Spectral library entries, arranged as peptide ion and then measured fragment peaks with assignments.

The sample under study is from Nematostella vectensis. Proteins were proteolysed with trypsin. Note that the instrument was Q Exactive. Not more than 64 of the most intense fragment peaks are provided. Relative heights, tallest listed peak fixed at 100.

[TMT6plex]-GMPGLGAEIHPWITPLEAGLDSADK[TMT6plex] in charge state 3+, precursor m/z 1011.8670
```text
110.070 / 100 = immonium H
125.070 / 9
159.090 / 10 = immonium W
176.157 / 7
183.147 / 6 = int(PL-CO)
211.141 / 5 = int(PL)
230.167 / 40 = cleaved tag
235.116 / 11 = int(HP)
256.141 / 26 = int(PW-CO)
263.111 / 5
284.136 / 55 = int(PW)
287.188 / 11 = b1+
330.140 / 5
340.182 / 5 = int(PLE)
359.208 / 5
376.271 / 61 = y1+
390.232 / 12 = a2+
397.218 / 16 = int(PWI)
418.227 / 30 = b2+
447.307 / 5
473.322 / 23
480.254 / 10
491.297 / 10 = y2+
498.265 / 8 = int(PWIT)
501.281 / 8
525.259 / 5 = int(PGLGAE)
572.298 / 4 = b4+
614.363 / 8
649.363 / 35 = y4+
685.382 / 14 = b5+
742.402 / 22 = b6+
764.388 / 12 = y5+
775.399 / 7
798.412 / 5
813.438 / 20 = b7+
828.456 / 5
877.470 / 5 = y6+
914.483 / 7 = a8+
934.491 / 19 = y7+
939.497 / 6
942.480 / 70 = b8+
1027.568 / 8 = a9+
1055.562 / 53 = b9+
1123.657 / 7
1134.569 / 9 = y9+
1141.547 / 5
1164.625 / 17 = a10+
1192.619 / 38 = b10+
1212.583 / 7
1247.652 / 4 = y10+
1289.670 / 12 = b11+
1344.703 / 45 = y11+
1445.749 / 17 = y12+
1447.753 / 21 = a12+
1475.744 / 18 = b12+
1558.832 / 5 = y13+
1560.835 / 8 = a13+
1588.829 / 10 = b13+
1671.868 / 14 = b14-H2O+
1841.960 / 7 = y15+
1959.087 / 39
2023.086 / 20
2384.232 / 30
3014.569 / 19
```
Certainty: 0.99